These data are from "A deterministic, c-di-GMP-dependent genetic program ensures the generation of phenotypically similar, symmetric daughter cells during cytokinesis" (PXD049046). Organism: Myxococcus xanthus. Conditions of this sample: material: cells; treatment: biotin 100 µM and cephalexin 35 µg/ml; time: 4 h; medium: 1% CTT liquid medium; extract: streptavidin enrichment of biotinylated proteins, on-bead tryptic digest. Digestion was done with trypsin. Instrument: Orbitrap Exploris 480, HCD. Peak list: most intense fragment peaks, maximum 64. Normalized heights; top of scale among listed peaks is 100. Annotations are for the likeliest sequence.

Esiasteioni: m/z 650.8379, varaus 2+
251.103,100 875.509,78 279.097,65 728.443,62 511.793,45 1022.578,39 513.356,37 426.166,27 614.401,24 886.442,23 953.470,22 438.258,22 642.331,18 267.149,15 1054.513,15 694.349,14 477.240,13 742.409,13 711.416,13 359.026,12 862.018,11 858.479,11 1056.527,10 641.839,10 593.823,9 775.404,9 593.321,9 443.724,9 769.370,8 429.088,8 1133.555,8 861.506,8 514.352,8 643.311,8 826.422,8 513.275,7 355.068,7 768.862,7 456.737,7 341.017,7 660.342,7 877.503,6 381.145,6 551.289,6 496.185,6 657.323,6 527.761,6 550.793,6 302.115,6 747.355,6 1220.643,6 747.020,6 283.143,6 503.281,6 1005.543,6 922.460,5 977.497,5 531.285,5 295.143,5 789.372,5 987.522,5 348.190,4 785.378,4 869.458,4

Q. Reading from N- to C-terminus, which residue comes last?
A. R, that is, arginine.

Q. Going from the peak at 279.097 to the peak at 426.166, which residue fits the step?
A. A residue mass of 147.068, that of phenylalanine (F), matches the observed gap of 147.069.

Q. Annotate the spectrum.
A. y4 = 513.36, y5 = 614.40, y6 = 728.44, y7 = 875.51, y7^2 = 438.26, y8 = 1022.58, y8^2 = 511.79, y9^2 = 593.32, b2 = 279.10, b3 = 426.17, y6-NH3 = 711.42, y7-NH3 = 858.48, y8-NH3 = 1005.54, y8-NH3^2 = 503.28, a2 = 251.10, prec-H2O^2 = 641.84, prec-NH3^2 = 642.33, internal FF-CO = 267.15, internal FF = 295.14, y9^2+i = 593.82

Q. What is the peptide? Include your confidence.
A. DYFFNTPLKR, secure
Likely also present: FVTPAQFEAYK (2+, m/z 650.83): b3 = 348.19, y5 = 657.32, y6 = 785.38, y8 = 953.47, y9 = 1054.51